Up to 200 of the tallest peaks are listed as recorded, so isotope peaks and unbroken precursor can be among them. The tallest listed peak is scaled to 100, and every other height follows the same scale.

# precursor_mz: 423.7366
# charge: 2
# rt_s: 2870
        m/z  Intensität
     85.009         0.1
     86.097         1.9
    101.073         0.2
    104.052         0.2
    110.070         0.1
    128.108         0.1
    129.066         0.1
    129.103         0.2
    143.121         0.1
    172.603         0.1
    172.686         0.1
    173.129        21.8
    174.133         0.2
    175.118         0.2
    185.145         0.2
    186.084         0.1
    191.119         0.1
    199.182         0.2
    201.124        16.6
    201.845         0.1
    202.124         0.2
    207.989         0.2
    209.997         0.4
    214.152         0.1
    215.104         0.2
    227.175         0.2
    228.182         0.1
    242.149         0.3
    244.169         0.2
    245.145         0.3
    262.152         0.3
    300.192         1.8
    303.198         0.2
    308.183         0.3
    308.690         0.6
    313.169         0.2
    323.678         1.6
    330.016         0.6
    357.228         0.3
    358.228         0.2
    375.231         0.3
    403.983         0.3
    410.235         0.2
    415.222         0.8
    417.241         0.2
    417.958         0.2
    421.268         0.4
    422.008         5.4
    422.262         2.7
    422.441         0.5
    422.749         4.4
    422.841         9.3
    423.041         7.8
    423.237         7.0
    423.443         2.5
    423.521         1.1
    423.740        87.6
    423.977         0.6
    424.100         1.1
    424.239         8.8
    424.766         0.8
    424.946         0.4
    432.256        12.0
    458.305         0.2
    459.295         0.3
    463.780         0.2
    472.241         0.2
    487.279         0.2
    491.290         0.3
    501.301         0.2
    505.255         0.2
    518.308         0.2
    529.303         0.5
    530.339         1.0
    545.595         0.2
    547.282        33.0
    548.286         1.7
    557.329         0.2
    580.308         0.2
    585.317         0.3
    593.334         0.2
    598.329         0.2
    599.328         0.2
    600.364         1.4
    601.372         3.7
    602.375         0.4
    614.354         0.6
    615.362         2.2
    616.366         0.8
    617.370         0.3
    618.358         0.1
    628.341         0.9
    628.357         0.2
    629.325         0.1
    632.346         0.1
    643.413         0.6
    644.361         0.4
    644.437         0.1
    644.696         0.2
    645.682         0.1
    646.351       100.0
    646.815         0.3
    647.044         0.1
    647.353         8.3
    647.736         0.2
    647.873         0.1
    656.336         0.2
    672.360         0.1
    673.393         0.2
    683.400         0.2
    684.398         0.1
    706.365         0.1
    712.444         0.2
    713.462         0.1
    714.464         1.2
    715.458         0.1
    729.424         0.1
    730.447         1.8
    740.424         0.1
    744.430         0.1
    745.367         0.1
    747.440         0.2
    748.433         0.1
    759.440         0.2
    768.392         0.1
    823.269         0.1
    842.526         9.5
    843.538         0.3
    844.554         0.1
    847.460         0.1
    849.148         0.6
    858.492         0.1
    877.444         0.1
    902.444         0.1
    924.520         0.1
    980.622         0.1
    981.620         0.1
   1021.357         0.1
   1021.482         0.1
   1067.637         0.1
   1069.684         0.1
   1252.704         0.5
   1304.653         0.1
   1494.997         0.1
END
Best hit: SIVDGLSR
Assignment confidence: 90%
Monoisotopic mass: 845.4607 Da; Intensity explained: 78%; Bond coverage: 7 of 7; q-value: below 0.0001; Order not fixed by the main ion series: none
Fragment matches: 175.118 y_1+ +R; 262.152 y_2+ +S; 375.231 y_3+ +L; 432.256 y_4+ +G; 547.282 y_5+ +D; 646.351 y_6+ +V; 323.678 y_6++; 759.440 y_7+ +I; 201.124 b_2+ +SI; 300.192 b_3+ +V; 415.222 b_4+ +D; 472.241 b_5+ +G; 672.360 b_7+ +LS; 357.228 y_3-H2O+; 628.341 y_6-H2O+; 629.325 y_6-NH3+; 173.129 a_2+; 644.361 a_7+; 423.740 parent++; 215.104 int. VD; 86.097 Imm-L/I; 174.133 a_2+ isotope; 424.239 parent++ isotope; 548.286 y_5+ isotope; 647.353 y_6+ isotope

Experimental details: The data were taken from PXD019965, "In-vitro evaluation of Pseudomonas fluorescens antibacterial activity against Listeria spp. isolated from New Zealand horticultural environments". Organism of origin: Pseudomonas fluorescens. Experimental condition: material: cells; medium: BHI broth; time: 24 h growth; extract: whole-cell lysate, tryptic digest. Protein cleavage by trypsin. Acquisition instrument: TripleTOF 6600.